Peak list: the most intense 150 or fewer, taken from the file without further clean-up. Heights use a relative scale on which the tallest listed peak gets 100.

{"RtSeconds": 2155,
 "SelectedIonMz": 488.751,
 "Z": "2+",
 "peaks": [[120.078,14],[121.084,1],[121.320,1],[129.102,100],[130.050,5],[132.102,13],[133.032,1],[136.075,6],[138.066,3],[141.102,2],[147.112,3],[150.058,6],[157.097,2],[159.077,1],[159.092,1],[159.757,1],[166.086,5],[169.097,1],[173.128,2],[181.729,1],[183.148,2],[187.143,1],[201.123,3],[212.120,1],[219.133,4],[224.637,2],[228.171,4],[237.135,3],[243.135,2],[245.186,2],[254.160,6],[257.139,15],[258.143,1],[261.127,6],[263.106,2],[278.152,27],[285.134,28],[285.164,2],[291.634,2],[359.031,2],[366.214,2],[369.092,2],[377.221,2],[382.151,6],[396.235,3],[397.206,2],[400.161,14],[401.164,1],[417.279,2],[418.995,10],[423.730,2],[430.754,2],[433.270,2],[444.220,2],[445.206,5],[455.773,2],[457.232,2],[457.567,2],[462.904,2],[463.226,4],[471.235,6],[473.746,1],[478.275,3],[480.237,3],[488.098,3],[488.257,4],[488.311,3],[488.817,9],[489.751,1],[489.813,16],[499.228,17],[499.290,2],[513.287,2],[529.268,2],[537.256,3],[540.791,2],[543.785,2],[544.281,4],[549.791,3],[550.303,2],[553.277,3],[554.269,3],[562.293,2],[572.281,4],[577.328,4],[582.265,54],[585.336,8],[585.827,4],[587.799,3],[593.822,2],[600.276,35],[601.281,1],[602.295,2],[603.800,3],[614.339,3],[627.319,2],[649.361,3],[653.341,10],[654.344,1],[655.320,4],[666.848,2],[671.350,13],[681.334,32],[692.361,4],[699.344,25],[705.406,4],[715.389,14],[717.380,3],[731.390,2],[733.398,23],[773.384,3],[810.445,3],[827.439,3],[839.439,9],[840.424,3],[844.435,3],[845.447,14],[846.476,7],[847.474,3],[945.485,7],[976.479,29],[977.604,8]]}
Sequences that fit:
1. HFDVTVKM (99%)
Modified residues: none; Molecular formula: C44H69N11O12S; Matched intensity: 42%; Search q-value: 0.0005; Source protein: Endoplasmic reticulum aminopeptidase 1 (ERAP1, Q9NZ08); Position in protein: 235-242; Species: Homo sapiens; Precursor neutral mass: 975.487 Da; Residues whose order the peaks leave open: none
Ion assignments: [(120.08, "F immonium"), (121.08, "F immonium isotope"), (150.06, "y1"), (173.13, "internal VT-CO"), (201.12, "internal VT"), (228.17, "internal VK"), (257.14, "a2"), (258.14, "a2 isotope"), (261.13, "y2-NH3"), (278.15, "y2"), (285.13, "b2"), (291.63, "b5-H2O^2"), (377.22, "y3"), (382.15, "b3-H2O"), (400.16, "b3"), (401.16, "b3 isotope"), (471.24, "a4"), (480.24, "parent-NH3^2"), (499.23, "b4"), (572.28, "a5"), (582.27, "b5-H2O"), (600.28, "b5"), (601.28, "b5 isotope"), (671.35, "a6"), (681.33, "b6-H2O"), (692.36, "y6"), (699.34, "b6"), (827.44, "b7"), (839.44, "y7")]

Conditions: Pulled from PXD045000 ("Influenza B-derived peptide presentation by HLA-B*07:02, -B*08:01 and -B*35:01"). The specimen is from Homo sapiens. Conditions of this sample: strain: C1R.B*07:02; material: B-lymphoblastoid cells; genotype: transfected with HLA-B*07:02; treatment: uninfected; extract: HLA class I peptides immunopurified with W6/32 antibody; fraction: pool 7. Peptides analyzed as is, no protease digest. Run on Q Exactive.